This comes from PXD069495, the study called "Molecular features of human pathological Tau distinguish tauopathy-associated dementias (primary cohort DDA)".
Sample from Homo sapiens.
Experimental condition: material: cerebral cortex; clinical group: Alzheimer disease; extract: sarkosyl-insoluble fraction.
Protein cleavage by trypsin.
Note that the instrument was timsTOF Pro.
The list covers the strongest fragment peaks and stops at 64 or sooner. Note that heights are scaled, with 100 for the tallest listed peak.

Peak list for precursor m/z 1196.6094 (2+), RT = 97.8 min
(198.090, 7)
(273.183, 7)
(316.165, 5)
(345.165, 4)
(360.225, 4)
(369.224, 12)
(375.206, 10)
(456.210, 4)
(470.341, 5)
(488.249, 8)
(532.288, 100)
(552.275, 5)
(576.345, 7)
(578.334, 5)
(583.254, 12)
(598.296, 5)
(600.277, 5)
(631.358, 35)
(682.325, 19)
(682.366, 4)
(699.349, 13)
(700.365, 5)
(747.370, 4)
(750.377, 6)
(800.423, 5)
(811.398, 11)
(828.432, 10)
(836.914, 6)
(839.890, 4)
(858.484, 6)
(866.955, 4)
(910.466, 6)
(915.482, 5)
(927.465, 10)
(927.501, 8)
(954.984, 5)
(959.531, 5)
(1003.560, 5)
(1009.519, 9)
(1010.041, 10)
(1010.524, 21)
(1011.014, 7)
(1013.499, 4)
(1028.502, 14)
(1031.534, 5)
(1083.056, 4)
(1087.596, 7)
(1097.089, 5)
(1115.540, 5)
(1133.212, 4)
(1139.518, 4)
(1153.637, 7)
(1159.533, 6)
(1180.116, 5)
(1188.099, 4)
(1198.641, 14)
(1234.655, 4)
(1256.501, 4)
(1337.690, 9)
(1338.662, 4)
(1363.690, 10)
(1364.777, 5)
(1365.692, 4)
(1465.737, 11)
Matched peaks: b3 (375.21); y5 (576.35); b7-NH3 (811.40); b7 (828.43); b8-NH3 (910.47); b8 (927.50); y17^2+ (1009.52); y18^2+ (1083.06); precursor-NH3^2+ (1188.10); y11 (1337.69); y12 (1465.74)
Top hit: NLFPENLVQAC[+71.0371]FQQIQTVTK, 0.90
Modifications: propionamide on C11; Elemental formula: C107H170N28O32S; Monoisotopic mass: 2391.2257 Da; Share of listed intensity explained: 16%; Bond coverage: 6 of 19; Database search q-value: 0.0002; Taxon: Homo sapiens